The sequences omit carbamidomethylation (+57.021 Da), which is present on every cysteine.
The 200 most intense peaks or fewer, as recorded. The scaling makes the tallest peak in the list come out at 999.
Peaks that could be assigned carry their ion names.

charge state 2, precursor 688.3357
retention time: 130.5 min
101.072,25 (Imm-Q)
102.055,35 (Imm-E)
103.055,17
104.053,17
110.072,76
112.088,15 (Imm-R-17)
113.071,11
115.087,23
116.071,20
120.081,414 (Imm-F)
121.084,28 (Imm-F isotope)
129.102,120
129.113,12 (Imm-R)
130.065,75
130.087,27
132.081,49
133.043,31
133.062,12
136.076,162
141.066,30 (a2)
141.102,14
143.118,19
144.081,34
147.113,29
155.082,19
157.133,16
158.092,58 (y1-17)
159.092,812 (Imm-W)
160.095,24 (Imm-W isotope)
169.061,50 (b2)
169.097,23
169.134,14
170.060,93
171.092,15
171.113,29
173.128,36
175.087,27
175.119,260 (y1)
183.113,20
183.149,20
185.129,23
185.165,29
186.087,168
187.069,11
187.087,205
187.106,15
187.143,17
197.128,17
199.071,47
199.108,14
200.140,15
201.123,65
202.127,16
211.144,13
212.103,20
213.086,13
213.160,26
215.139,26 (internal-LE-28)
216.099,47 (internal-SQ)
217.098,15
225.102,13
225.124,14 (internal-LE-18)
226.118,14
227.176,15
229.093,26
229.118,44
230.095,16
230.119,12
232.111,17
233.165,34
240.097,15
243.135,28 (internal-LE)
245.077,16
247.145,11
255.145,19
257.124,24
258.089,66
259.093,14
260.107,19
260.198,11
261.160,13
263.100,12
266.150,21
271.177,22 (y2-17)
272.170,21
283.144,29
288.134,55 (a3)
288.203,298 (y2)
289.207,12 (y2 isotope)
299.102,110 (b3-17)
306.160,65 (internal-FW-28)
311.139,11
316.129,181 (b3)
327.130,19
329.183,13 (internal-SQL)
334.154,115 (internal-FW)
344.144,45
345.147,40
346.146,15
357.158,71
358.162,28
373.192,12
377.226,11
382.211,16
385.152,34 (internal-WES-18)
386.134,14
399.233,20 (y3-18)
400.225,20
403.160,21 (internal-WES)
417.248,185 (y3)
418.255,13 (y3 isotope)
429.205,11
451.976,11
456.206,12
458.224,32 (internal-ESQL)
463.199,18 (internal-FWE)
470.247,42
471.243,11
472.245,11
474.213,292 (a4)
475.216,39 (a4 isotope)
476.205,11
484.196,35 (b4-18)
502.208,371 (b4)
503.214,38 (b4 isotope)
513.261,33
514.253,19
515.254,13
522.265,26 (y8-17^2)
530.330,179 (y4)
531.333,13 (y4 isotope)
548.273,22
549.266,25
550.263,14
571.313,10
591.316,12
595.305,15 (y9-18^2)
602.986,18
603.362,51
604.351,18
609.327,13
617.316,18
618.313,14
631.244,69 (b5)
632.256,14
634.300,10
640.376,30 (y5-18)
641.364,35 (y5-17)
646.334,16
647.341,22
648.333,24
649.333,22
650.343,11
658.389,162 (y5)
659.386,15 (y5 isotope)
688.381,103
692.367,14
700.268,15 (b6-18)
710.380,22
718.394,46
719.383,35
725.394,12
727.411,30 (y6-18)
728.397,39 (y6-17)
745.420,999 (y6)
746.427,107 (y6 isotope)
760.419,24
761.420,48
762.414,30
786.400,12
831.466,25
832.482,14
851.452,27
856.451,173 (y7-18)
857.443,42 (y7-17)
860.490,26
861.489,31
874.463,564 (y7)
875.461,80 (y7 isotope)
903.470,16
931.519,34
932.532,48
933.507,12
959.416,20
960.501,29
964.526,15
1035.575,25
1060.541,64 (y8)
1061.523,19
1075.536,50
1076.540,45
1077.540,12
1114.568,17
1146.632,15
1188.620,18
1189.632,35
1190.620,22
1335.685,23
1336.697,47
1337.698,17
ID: [-17.0265]-QGFWESQLELR 0.99
Mods: cyclisation to pyroglutamate on the N-terminus | Bond coverage: 9 of 10

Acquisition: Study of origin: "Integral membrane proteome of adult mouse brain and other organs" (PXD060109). The sample under study is from Mus musculus. Experimental condition: genotype: wild type; material: spleen; extract: integral membrane fraction (carbonate-extracted); time: adult. Protease used: trypsin.